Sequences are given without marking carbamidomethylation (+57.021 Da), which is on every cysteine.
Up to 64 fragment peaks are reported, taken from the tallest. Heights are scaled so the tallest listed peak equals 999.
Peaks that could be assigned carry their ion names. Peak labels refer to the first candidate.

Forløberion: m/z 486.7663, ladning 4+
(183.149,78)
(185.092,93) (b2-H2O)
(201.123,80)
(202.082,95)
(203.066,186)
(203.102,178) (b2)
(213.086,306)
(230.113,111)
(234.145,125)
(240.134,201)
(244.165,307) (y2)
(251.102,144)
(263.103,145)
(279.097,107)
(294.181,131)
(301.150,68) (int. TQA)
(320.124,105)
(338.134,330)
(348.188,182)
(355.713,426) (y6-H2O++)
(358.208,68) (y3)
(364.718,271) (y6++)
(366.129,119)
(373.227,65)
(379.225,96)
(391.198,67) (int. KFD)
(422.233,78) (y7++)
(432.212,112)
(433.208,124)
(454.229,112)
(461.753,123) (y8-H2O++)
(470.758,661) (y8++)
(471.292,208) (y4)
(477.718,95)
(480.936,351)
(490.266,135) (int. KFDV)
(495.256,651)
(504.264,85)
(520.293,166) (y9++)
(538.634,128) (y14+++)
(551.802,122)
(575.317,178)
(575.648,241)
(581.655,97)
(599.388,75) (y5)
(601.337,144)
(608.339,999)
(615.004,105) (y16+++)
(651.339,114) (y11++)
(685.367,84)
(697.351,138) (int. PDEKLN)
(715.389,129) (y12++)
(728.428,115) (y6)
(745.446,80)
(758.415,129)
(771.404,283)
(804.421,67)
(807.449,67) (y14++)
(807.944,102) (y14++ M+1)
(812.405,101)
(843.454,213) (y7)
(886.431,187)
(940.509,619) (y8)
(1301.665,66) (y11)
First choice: TTQAIKFDVPDEKLNPK, 0.99
PTMs: none
Theoretical neutral mass: 1943.0364 Da
Precursor mass error: -0.2 ppm
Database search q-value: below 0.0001
Protein: P-type Na(+) transporter (CTHT_0030720, G0S451)
Location: 439-455
Species: Chaetomium thermophilum
Observed mass: 1943.036 Da
Order not shown by the fragments: A4-I5, F7-D8, P16-K17

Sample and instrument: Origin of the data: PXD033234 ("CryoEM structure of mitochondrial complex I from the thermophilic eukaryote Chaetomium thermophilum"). Taxon: Thermochaetoides thermophila. Sample conditions: material: purified mitochondrial complex I. The peptides result from digestion with trypsin. The mass spectrometer used was Orbitrap Fusion Lumos, with HCD as the fragmentation method.